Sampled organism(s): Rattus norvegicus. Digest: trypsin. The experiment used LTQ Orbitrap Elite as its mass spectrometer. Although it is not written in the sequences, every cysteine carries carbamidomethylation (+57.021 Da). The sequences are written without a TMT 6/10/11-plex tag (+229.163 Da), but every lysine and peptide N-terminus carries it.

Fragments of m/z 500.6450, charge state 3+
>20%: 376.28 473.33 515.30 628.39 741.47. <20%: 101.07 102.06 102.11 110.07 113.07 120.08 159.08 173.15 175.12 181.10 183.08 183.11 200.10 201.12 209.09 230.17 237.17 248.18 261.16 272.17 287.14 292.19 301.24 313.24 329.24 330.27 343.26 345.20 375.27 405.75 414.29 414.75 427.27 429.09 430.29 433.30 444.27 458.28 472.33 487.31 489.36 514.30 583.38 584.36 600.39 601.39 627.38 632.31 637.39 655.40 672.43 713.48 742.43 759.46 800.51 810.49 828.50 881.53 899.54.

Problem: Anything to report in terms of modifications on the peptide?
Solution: No, there is none to report.

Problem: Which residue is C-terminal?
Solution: K, that is, lysine.

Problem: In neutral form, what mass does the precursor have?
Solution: By the relation M = (m/z − 1.00728) × 3, M is 1498.913 Da.

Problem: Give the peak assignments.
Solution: y1 at 376.28 | y2 at 473.33 | y2++ at 237.17 | y3 at 601.39 | y4 at 672.43 | y5 at 759.46 | b1 at 329.24 | b2 at 444.27 | b3 at 515.30 | b4 at 628.39 | b5 at 741.47 | b6 at 828.50 | b7 at 899.54 | y3-H2O at 583.38 | y3-NH3 at 584.36 | y4-NH3 at 655.40 | y5-NH3 at 742.43 | b6-H2O at 810.49 | b7-H2O at 881.53 | a1 at 301.24 | a3 at 487.31 | a4 at 600.39 | a5 at 713.48 | a6 at 800.51 | internal SA at 159.08 | internal LS-H2O at 183.11 | internal AQ at 200.10 | internal LS at 201.12 | internal SAQ at 287.14 | immonium Q at 101.07 | tag ion at 230.17

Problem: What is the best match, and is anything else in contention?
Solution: VDALLSAQPK
Confidence in the match: confident

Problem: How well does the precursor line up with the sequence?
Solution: The error is +0.5 ppm relative to the theoretical m/z of 500.6448.